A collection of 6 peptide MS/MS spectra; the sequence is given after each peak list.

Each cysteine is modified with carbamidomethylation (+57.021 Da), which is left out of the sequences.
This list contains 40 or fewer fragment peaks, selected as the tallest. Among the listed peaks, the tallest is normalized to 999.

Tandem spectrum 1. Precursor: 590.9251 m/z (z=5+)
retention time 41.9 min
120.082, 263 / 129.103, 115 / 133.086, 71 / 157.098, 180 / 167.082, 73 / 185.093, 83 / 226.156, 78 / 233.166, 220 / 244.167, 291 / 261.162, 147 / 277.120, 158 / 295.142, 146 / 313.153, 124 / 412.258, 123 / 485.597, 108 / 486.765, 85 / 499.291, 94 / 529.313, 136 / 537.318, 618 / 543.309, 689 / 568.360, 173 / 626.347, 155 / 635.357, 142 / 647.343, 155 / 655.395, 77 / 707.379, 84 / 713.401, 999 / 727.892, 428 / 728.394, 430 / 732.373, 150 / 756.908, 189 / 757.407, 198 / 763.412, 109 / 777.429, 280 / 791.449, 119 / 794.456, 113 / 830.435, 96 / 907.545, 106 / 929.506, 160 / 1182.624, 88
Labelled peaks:
244.167,y2 +PK
412.258,y4 +PA
499.291,y5 +S
713.401,y13²⁺
777.429,y15²⁺ +GA
486.765,b9²⁺
543.309,b10²⁺ +L
635.357,b12²⁺ +PS
727.892,b14²⁺ +QG
485.597,b14³⁺
763.412,b15²⁺ +A
129.103,y1-H2O
226.156,y2-H2O
929.506,y9-H2O
626.347,b12-H2O²⁺
157.098,int VG
167.082,int PS-H2O
185.093,int PS
295.142,int PSQ-H2O
313.153,int PSQ
120.082,immonium F
728.394,b14²⁺ M+1
Top hit: RVGAGFRPMLPSQGAPQRPLSTFSPAPK, probability 90%
Formula: C132H212N40O35S; Mass error: +4.5 ppm; Explained intensity: 64%; Taxon: Homo sapiens

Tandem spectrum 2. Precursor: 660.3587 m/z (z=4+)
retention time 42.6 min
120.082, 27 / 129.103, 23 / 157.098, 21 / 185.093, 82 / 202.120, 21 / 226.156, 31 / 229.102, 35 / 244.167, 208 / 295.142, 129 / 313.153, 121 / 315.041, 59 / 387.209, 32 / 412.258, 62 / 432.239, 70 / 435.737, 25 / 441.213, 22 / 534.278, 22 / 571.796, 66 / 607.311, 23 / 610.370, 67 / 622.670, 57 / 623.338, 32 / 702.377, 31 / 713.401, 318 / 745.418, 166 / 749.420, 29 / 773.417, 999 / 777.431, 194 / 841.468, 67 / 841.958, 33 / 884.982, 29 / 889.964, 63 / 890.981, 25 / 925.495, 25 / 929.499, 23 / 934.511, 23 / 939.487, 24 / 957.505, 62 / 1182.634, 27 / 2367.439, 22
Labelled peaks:
244.167,y2 +PK
412.258,y4 +PA
713.401,y13²⁺
777.431,y15²⁺ +GA
841.468,y16²⁺ +Q
884.982,y17²⁺ +S
622.670,y18³⁺ +P
432.239,b4
773.417,b7 +PML
387.209,b7²⁺
435.737,b8²⁺ +P
957.505,b9 +S
571.796,b11²⁺ +QG
607.311,b12²⁺ +A
129.103,y1-H2O
226.156,y2-H2O
939.487,b9-H2O
534.278,b10-H2O²⁺
745.418,a7
157.098,int PS-CO
185.093,int PS
229.102,int PM
295.142,int PSQ-H2O
313.153,int PSQ
441.213,int PSQGA
120.082,immonium F
Top hit: AGFRPMLPSQGAPQRPLSTFSPAPK, probability 90%
Formula: C119H188N34O32S; Mass error: +7.8 ppm; Explained intensity: 86%; Taxon: Homo sapiens

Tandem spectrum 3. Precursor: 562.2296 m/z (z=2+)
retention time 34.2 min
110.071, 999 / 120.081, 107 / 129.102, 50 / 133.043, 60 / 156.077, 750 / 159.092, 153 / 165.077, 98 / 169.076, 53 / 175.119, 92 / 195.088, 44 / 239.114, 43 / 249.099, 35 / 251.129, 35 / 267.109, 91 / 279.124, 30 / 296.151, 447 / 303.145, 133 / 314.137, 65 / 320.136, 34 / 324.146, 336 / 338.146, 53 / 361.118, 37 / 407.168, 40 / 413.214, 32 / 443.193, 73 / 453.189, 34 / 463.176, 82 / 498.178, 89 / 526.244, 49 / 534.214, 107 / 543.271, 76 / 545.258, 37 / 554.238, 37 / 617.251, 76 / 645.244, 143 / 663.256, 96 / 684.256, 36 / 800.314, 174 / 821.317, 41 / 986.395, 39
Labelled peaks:
156.077,y1 +H
303.145,y2 +F
463.176,y3 +C
534.214,y4 +A
663.256,y5 +E
800.314,y6 +H
986.395,y7 +W
324.146,b2 +HW
821.317,b6
645.244,y5-H2O
443.193,b3-H2O
296.151,a2
239.114,int HE-CO
249.099,int HE-H2O
267.109,int HE
320.136,int HEA-H2O
338.146,int HEA
361.118,int EAC
453.189,int WHE
498.178,int HEAC
110.071,immonium H
120.081,immonium F
133.043,immonium C(cam)
159.092,immonium W
Top hit: HWHEACFH, probability 99%
Formula: C51H62N16O12S; Mass error: -0.7 ppm; Explained intensity: 83%; Taxon: Homo sapiens

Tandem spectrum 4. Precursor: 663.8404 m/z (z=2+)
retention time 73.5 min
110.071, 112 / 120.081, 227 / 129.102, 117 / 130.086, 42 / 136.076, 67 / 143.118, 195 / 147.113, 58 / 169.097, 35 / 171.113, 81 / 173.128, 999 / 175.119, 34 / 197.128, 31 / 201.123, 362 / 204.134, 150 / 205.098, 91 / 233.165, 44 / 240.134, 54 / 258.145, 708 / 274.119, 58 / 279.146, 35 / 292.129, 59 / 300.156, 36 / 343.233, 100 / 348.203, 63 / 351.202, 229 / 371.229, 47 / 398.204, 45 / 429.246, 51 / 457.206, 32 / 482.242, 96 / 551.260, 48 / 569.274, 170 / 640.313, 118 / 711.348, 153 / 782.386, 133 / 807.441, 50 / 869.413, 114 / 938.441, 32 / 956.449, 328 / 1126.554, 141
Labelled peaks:
147.113,y1 +K
204.134,y2 +G
351.202,y3 +F
482.242,y4 +M
569.274,y5 +S
640.313,y6 +A
711.348,y7 +A
782.386,y8 +A
869.413,y9 +S
956.449,y10 +S
1126.554,y12 +GL
201.123,b2 +SL
258.145,b3 +G
371.229,b4 +L
129.102,y1-H2O
130.086,y1-NH3
551.260,y5-H2O
938.441,y10-H2O
240.134,b3-H2O
173.128,a2
343.233,a4
143.118,int LG-CO
171.113,int LG
205.098,int FG
120.081,immonium F
Top hit: SLGLSSAAASMFGK, probability 99%
Formula: C57H95N15O19S; Mass error: +1.0 ppm; Explained intensity: 86%; Taxon: Homo sapiens

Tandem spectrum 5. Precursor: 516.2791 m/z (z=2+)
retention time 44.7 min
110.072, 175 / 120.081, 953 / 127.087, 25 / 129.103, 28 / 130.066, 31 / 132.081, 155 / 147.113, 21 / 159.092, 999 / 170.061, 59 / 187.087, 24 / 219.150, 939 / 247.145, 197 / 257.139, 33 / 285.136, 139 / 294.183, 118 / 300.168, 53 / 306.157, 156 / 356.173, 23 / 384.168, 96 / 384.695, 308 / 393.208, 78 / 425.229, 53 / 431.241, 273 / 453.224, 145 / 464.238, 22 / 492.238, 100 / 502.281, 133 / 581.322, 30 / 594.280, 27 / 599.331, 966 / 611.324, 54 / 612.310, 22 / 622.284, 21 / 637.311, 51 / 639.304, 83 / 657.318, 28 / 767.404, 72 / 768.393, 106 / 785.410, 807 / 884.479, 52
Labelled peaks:
147.113,y1 +K
294.183,y2 +F
431.241,y3 +H
502.281,y4 +A
599.331,y5 +P
300.168,y5²⁺
785.410,y6 +W
393.208,y6²⁺
884.479,y7 +V
247.145,b2 +FV
129.103,y1-H2O
384.695,y6-NH3²⁺
219.150,a2
257.139,int HF-CO
285.136,int HF
306.157,int PAH
356.173,int AHF
453.224,int PAHF
492.238,int WPAH
110.072,immonium H
120.081,immonium F
159.092,immonium W
Top hit: FVWPAHFK, probability 99%
Formula: C54H70N12O9; Mass error: +4.6 ppm; Explained intensity: 87%; Taxon: Homo sapiens

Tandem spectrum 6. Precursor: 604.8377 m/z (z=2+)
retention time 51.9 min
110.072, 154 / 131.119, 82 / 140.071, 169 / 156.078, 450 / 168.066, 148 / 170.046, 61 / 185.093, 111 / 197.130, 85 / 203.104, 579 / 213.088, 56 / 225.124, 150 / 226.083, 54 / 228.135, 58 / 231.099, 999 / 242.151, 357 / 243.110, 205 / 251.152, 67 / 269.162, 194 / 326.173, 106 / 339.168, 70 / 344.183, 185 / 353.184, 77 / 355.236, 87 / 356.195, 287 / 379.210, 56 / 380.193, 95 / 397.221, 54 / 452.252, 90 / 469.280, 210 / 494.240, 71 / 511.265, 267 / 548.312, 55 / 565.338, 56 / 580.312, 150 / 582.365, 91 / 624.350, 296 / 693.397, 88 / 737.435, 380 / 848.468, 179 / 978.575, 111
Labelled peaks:
156.078,y1 +H
269.162,y2 +L
397.221,y3 +Q
511.265,y4 +N
624.350,y5 +L
737.435,y6 +L
978.575,y8 +LQ
231.099,b2 +TE
344.183,b3 +L
251.152,y2-H2O
379.210,y3-H2O
380.193,y3-NH3
494.240,y4-NH3
848.468,y7-NH3
213.088,b2-H2O
326.173,b3-H2O
203.104,a2
228.135,int LN
242.151,int LQ
243.110,int NQ
355.236,int LQL
356.195,int LNQ
469.280,int QLLN
110.072,immonium H
Top hit: TELQLLNQLH, probability 99%
Formula: C53H89N15O17; Mass error: +3.9 ppm; Explained intensity: 78%; Taxon: Homo sapiens

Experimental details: Sample organism: Homo sapiens. Fragmentation method: HCD.